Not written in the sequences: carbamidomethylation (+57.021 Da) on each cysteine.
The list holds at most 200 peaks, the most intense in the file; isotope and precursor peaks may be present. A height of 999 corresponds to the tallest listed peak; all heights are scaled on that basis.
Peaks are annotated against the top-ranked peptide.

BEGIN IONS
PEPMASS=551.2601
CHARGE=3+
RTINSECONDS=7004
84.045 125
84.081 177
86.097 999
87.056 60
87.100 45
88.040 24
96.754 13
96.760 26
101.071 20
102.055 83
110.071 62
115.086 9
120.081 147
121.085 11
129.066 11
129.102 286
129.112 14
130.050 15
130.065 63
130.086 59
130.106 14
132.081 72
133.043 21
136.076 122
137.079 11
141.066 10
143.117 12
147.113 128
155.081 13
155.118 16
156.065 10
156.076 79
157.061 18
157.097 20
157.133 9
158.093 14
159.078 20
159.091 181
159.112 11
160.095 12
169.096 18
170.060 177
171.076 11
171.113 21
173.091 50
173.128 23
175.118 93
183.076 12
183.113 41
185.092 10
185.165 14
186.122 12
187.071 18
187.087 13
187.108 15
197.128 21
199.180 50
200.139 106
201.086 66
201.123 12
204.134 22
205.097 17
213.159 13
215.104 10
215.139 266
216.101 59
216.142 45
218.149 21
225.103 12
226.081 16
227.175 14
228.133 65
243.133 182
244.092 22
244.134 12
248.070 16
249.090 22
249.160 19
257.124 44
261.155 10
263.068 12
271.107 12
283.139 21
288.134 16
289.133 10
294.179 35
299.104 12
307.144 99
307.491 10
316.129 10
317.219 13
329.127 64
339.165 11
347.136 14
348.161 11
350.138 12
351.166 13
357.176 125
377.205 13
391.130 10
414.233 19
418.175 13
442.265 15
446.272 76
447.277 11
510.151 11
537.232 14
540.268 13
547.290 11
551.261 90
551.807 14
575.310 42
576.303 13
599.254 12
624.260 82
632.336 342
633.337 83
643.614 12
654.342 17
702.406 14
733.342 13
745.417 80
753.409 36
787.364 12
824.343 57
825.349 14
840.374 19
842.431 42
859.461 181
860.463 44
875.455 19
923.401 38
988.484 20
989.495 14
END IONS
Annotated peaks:
y1: 147.11
y2: 307.14
y4: 537.23
y5: 624.26
y7: 824.34
y8: 923.40
y13^2+: 733.34
b2: 316.13
y1-18: 129.10
y1-17: 130.09
y2-18: 289.13
y3-18: 418.18
b5-17: 599.25
a2: 288.13
precursor^3+: 551.26
GDKL internal: 414.23
imm(E-18): 84.05
imm(K-17): 84.08
imm(L/I): 86.10
imm(D): 88.04
imm(E): 102.06
imm(C(cam)): 133.04
imm(W): 159.09
imm(L/I) isotope: 87.10
imm(W) isotope: 160.10
y7 isotope: 825.35
Candidates, best first:
  WEGDKLVAESTECK	99%
Mods: only the fixed ones; Formula: C70H110N18O26S; Precursor error: +1.5 ppm; Cleavages seen: 8 of 13; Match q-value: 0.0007
Probable second peptide in the scan: LENLGESALR, charge 2, m/z 551.30; its peaks: y1 175.12, b2 243.13, b3 357.18, y4 446.27, y5 575.31, y6 632.34, y7 745.42, y8 859.46

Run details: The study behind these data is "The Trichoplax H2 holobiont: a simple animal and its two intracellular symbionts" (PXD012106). The sample was prepared from Trichoplax sp. H2. Conditions of this sample: material: whole animals. Proteins were digested with trypsin. MS instrument: Q Exactive | fragmentation: HCD.